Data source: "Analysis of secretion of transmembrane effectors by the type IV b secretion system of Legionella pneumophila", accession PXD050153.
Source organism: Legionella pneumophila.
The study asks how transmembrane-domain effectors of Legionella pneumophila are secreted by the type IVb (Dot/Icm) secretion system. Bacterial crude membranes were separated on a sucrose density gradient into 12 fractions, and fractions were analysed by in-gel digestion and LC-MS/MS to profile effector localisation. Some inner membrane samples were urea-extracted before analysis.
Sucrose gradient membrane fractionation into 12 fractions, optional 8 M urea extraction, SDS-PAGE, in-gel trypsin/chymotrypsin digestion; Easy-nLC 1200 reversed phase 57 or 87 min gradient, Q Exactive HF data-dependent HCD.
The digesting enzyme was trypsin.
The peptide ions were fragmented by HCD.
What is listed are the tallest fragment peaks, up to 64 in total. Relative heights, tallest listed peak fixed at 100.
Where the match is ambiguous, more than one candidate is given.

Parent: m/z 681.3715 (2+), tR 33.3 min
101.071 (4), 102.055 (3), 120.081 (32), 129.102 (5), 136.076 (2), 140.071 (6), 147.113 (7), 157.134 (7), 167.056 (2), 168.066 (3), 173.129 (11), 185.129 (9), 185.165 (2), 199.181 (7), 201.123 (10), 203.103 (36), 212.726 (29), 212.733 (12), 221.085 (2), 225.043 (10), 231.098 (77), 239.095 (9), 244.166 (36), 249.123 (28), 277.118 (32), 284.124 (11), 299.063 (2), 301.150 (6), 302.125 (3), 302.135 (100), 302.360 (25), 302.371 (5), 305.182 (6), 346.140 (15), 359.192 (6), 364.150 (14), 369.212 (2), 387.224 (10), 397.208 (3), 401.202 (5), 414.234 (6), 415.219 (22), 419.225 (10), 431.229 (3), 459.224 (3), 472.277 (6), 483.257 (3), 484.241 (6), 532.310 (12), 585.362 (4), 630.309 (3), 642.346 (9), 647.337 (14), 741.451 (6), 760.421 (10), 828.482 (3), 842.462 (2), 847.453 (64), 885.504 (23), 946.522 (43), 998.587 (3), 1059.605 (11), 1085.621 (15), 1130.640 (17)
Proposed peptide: FESIGSGVIIDPK
Probability: 99%
Also possible: none in contention
PTMs: none | Error: +3.4 ppm | Bond coverage: 10 of 12 | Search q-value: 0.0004 | Neutral mass: 1360.728 Da
Marked peaks: 102.055: imm(E), 120.081: imm(F), 129.102: y_1-H2O, 147.113: y_1, 244.166: y_2, 249.123: a_2, 277.118: b_2, 301.150: GSGV internal, 346.140: b_3-H2O, 359.192: y_3, 364.150: b_3, 459.224: b_4-H2O, 472.277: y_4, 585.362: y_5, 741.451: y_7, 828.482: y_8, 885.504: y_9, 998.587: y_10, 1085.621: y_11
Probably co-isolated: TEALVSIDINSAK (2+, m/z 680.87): 231.098: b_2, 302.135: b_3, 305.182: y_3, 415.219: b_4, 419.225: y_4, 532.310: y_5, 647.337: y_6, 760.421: y_7, 847.453: y_8, 946.522: y_9, 1059.605: y_10, 1130.640: y_11